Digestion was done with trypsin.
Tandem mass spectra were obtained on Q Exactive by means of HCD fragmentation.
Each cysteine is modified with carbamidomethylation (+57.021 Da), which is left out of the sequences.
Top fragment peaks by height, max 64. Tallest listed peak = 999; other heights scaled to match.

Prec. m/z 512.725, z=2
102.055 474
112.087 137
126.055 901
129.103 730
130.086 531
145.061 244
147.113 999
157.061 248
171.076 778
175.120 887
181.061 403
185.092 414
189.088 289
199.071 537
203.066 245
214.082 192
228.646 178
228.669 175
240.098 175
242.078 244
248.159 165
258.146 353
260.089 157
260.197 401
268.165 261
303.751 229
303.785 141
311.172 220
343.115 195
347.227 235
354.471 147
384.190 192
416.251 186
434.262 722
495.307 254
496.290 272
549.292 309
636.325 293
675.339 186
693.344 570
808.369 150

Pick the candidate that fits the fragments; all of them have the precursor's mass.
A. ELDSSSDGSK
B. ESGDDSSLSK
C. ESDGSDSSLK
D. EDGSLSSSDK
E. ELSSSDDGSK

ESDGSDSSLK, candidate C.

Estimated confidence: 0.99
Annotation: 147.113 is y1; 129.103 is y1-H2O; 434.262 is y4; 693.344 is y7; 199.071 is b2-H2O; 130.086 is y1-NH3; 102.055 is a1; 260.197 is y2; 549.292 is y5; 636.325 is y6; 189.088 is a2; 203.066 is int. SD; 242.078 is int. SDG-H2O; 145.061 is int. GS; 347.227 is y3; 416.251 is y4-H2O; 675.339 is y7-H2O; 260.089 is int. SDG; 808.369 is y8